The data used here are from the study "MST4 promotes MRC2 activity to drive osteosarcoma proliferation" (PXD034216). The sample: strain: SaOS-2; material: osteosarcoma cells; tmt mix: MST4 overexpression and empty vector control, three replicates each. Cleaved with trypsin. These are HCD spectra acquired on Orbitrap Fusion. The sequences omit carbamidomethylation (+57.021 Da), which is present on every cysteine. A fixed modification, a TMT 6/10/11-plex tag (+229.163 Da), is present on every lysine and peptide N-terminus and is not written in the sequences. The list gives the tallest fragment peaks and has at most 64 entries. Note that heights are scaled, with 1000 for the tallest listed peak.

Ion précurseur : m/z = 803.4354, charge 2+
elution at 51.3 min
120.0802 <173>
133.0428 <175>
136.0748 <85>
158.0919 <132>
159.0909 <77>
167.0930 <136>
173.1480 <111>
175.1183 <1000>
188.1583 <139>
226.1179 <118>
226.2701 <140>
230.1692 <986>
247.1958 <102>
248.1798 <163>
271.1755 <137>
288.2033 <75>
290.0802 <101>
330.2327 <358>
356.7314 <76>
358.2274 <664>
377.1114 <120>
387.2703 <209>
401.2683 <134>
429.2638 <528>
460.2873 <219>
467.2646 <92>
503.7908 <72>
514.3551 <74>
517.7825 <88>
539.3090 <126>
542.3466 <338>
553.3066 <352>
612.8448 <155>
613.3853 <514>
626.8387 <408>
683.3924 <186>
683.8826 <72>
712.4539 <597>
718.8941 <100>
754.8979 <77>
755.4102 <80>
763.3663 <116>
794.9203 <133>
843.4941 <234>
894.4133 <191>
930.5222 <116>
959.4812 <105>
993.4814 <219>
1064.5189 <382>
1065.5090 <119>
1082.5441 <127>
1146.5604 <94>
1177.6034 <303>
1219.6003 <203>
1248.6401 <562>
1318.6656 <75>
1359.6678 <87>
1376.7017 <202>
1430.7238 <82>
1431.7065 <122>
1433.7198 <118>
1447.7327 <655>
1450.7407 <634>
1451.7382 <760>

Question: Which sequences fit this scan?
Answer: QALAVMSCEVLR (99%)

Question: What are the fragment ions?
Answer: 133.04 [imm(C(cam))], 158.09 [y1-NH3], 175.12 [y1], 230.17 [whole tag], 271.18 [y2-NH3], 288.20 [y2], 290.08 [int(CE)], 330.23 [a1], 358.23 [b1], 377.11 [int(SCE)], 387.27 [y3], 401.27 [a2], 429.26 [b2], 514.36 [a3], 542.35 [b3], 613.39 [b4], 712.45 [b5], 794.92 [p-NH3++], 843.49 [b6], 894.41 [y7], 930.52 [b7], 993.48 [y8], 1064.52 [y9], 1177.60 [y10], 1219.60 [b9], 1248.64 [y11], 1318.67 [b10]